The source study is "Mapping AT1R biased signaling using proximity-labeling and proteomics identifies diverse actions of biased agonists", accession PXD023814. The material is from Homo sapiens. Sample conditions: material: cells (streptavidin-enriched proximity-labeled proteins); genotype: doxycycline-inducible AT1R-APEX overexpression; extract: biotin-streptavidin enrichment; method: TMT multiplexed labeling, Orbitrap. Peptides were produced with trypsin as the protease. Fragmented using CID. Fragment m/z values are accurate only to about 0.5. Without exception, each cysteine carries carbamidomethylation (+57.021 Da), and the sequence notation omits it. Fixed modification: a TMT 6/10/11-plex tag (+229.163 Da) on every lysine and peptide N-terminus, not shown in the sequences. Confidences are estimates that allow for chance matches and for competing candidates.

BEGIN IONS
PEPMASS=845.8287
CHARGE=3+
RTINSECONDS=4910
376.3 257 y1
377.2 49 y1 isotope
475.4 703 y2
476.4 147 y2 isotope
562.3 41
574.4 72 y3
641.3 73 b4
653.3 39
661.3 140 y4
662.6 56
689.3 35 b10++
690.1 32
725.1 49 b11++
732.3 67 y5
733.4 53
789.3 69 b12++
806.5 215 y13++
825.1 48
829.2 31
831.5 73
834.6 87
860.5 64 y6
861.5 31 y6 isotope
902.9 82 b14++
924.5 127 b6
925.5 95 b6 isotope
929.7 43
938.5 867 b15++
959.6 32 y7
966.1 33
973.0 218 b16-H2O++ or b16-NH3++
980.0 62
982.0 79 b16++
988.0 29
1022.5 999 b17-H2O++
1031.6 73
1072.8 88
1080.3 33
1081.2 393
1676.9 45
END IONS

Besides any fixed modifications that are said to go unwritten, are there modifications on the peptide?
No modifications to list.

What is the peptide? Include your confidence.
LLGQPWPLNEAQVQASVVK
Estimated probability: 99%

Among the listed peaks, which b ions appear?
b4, b6, b10, b11, b12, b14, b15 and b16.